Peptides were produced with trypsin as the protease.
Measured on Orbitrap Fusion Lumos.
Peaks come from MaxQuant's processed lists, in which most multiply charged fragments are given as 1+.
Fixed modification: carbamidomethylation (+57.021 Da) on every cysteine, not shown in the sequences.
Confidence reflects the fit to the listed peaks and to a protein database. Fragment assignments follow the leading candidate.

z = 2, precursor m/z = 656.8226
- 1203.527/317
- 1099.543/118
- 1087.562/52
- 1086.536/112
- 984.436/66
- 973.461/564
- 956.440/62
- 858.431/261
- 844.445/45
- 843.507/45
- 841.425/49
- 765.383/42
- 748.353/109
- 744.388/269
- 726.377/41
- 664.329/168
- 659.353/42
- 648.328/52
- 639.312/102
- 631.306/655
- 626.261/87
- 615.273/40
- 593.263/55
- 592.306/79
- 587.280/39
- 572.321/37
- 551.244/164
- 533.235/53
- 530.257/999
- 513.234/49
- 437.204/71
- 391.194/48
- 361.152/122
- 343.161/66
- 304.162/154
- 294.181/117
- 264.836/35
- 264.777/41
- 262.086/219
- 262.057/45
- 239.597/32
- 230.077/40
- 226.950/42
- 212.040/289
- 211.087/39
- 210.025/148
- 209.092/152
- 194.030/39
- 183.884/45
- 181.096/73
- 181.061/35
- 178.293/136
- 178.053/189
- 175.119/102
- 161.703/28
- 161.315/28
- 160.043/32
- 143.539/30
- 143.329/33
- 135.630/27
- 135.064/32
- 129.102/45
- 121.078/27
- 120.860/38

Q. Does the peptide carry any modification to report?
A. The answer is no.

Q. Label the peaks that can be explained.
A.
| m/z | ion |
|---|---|
| 530.257 | y4 |
| 631.306 | y5 |
| 973.461 | y8 |
| 744.388 | y6 |
| 858.431 | y7 |
| 664.329 | b6-H2O |
| 551.244 | b5-H2O |
| 304.162 | y2 |
| 209.092 | b2-H2O |
| 1086.536 | y9 |
| 175.119 | y1 |
| 592.306 | y10++ |
| 437.204 | b4-H2O |
| 343.161 | int IDN |
| 956.440 | y8-NH3 |
| 513.234 | y4-NH3 |
| 765.383 | b7-H2O |
| 726.377 | y6-H2O |
| 230.077 | int DN |

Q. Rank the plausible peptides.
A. EPIDNLTPEER, 99%

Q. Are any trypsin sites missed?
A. There are none.